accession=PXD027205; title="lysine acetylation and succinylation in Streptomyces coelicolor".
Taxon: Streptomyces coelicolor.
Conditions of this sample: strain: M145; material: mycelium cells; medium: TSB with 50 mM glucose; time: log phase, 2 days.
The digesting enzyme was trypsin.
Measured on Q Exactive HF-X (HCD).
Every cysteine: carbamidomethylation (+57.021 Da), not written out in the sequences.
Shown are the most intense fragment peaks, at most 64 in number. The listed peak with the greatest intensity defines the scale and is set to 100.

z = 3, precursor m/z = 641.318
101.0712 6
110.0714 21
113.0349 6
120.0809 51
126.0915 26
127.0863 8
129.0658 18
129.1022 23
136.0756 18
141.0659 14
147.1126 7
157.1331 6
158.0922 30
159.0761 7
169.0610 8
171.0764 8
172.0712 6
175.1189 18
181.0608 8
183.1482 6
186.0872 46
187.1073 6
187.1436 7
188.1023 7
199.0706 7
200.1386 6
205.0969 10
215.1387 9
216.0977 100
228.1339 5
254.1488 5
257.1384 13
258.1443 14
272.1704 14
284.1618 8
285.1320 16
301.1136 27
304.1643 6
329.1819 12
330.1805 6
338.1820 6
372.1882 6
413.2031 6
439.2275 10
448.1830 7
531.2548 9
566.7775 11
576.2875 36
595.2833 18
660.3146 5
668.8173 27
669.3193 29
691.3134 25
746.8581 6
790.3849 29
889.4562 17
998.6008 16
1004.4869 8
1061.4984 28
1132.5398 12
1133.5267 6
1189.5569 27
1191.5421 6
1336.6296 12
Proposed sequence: TNLTGVFGAGDVVDHTYR [almost certain]
Mods: none
Formula: C84H128N24O28
Theoretical neutral mass: 1920.9330 Da
Matched intensity: 77%
Source protein: Thioredoxin reductase (trxB, P52215)
Protein's organism: Streptomyces coelicolor
Order not fixed by the main ion series: T1-N2, G5-V6
Matched peaks:
int. GA-CO: 101.07
imm. H: 110.07
imm. F: 120.08
int. GA: 129.07
imm. Y: 136.08
int. TG-H2O: 141.07
y1-NH3: 158.09
int. TG: 159.08
y1: 175.12
int. GAG: 186.09
int. LT-CO: 187.14
a2: 188.10
b2-NH3: 199.07
int. NL-CO: 200.14
int. FG: 205.10
int. LT: 215.14
b2: 216.10
int. NL: 228.13
int. TGV: 258.14
int. GAGD: 301.11
int. GVF: 304.16
b3: 329.18
y2: 338.18
b4-NH3: 413.20
y3: 439.23
y9^2+: 531.25
y10^2+: 566.78
y4: 576.29
y11^2+: 595.28
y12^2+: 668.82
y12^2+ isotope: 669.32
y5: 691.31
y14^2+: 746.86
y6: 790.38
y7: 889.46
y8: 1004.49
y9: 1061.50
y10: 1132.54
y11: 1189.56
y12: 1336.63